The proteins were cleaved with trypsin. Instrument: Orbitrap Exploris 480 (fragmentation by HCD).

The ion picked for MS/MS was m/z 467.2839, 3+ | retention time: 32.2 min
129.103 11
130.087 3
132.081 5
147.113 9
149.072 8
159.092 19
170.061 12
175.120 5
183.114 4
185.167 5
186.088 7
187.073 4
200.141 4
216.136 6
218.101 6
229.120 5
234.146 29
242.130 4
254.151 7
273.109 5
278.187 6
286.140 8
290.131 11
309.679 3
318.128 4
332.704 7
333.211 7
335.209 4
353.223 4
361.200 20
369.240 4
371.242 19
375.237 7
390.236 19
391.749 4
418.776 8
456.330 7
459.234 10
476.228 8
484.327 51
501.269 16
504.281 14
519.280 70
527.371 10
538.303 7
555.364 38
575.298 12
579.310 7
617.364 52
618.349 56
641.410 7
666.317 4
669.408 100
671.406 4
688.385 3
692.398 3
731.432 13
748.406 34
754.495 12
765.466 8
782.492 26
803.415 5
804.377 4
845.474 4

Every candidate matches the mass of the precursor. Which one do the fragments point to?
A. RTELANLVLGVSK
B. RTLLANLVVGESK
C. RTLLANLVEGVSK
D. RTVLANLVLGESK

The answer is RTLLANLVEGVSK, option C. Matches (b and y ions) = 4 for A, 15 for B, 17 for C and 2 for D.

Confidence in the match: firm
Annotation:
y1: 147.113
y2: 234.146
y3: 333.211
y4: 390.236
y5: 519.280
y6: 618.349
y6(2+): 309.679
y7: 731.432
y8: 845.474
b3: 371.242
b4: 484.327
b5: 555.364
b5(2+): 278.187
b6: 669.408
b6(2+): 335.209
b7: 782.492
b7(2+): 391.749
y1-H2O: 129.103
y1-NH3: 130.087
y2-H2O: 216.136
y5-H2O: 501.269
b7-NH3: 765.466
a4: 456.330
a5: 527.371
a6: 641.410
a7: 754.495
int AN: 186.088
int EG: 187.073
int VE: 229.120
int VEG: 286.140